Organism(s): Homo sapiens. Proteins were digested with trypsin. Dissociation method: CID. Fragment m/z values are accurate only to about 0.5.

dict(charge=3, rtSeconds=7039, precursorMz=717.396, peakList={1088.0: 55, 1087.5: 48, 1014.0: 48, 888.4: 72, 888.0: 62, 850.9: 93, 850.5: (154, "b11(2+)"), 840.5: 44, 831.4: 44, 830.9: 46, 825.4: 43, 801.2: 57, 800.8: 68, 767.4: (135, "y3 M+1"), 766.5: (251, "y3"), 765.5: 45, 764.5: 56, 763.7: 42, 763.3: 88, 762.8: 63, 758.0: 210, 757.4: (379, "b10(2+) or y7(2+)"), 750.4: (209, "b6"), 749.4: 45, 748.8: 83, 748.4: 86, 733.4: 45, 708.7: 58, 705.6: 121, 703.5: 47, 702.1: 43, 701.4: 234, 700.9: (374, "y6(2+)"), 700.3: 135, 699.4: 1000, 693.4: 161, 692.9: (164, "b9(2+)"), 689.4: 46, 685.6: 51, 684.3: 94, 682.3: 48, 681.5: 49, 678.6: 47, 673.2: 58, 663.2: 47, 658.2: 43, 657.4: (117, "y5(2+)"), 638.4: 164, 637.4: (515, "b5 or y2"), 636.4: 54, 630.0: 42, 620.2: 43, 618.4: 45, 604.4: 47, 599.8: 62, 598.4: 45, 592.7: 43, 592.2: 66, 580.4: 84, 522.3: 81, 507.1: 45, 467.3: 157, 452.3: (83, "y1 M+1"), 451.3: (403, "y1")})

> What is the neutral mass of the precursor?
2149.166 Da, where the mass equals 3 times (m/z − 1.00728).

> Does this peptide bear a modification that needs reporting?
Yes. What should be reported: a TMTpro tag on K9 and a TMTpro tag on K12.

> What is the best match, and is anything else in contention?
DFINFISDK[TMTpro]EWK[TMTpro]
Posterior probability: 99%

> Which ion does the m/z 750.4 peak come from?
The ion b6 gives the peak at m/z 750.4; it corresponds to the first 6 residues (DFINFI), charge 1+.

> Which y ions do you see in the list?
y1, y3, y5 and y6.

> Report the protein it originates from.
Thioredoxin-related transmembrane protein 1 (TMX1, Q9H3N1), residues 122 to 133.

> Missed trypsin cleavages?
Uncut after K9; total 1.